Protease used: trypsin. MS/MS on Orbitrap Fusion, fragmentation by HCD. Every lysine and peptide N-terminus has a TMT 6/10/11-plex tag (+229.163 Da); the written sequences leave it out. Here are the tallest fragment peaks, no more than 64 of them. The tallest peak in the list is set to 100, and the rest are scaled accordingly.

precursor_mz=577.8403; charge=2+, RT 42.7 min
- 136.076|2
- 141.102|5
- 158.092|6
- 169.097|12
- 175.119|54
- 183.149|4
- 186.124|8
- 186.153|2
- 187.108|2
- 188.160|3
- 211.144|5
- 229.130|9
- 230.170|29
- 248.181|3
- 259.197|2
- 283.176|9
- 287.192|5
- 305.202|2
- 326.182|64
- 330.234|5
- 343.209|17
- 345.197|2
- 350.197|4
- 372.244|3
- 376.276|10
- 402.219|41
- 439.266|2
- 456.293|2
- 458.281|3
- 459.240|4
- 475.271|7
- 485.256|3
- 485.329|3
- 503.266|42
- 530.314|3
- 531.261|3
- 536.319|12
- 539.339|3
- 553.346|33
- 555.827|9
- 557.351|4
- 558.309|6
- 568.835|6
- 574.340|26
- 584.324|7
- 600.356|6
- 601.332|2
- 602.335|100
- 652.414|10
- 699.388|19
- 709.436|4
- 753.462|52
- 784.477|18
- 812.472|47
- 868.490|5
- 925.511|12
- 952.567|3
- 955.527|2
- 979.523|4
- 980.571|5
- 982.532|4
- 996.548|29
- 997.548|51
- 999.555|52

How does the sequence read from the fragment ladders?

The neutral mass is 1153.666 Da for the 2+ precursor at m/z 577.8403.

y ions read from the C-terminal end; the starting point is water plus a proton (19.018):
y1 175.119: +156.101 = R
y3 343.209: +168.090 = a gap that may be A + P (this step gives no order)
y4 456.293: +113.084 = L/I
y5 553.346: +97.053 = P
y6 652.414: +99.068 = V
y7 753.462: +101.048 = T
y8 868.490: +115.028 = D
Last y ion to whole peptide (MH+): 286.18 = G with the terminal +229.16

b series, N-terminal residue first, counted from a proton (1.007):
b1 287.192: +286.185 = G with the terminal +229.16
b2 402.219: +115.027 = D
b3 503.266: +101.047 = T
b4 602.335: +99.069 = V
b5 699.388: +97.053 = P
b6 812.472: +113.084 = L/I
b8 980.571: +168.099 = a gap that may be A + P (this step gives no order)
(MH+ - H2O) less the final b ion: 156.09 = R

Reading, N- to C-terminus: GDTVPL[168.099 Da]R (unresolved stretches are given as masses). I and L are not distinguished.

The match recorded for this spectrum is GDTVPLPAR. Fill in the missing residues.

PA weighs 168.090, for the gap of 168.099.
Whole peptide: calculated 1153.666 Da, measured 1153.666.

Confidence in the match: very high
What each peak is:
141.102 PA-CO internal
158.092 y1-NH3
169.097 PA internal
175.119 y1
183.149 PL-CO internal
211.144 PL internal
229.130 y2-NH3
230.170 intact tag
259.197 a1
287.192 b1
326.182 y3-NH3
343.209 y3
402.219 b2
439.266 y4-NH3
456.293 y4
475.271 a3
485.256 b3-H2O
503.266 b3
536.319 y5-NH3
553.346 y5
568.835 p-H2O(2+)
574.340 a4
584.324 b4-H2O
602.335 b4
652.414 y6
699.388 b5
753.462 y7
784.477 a6
812.472 b6
868.490 y8
952.567 a8
980.571 b8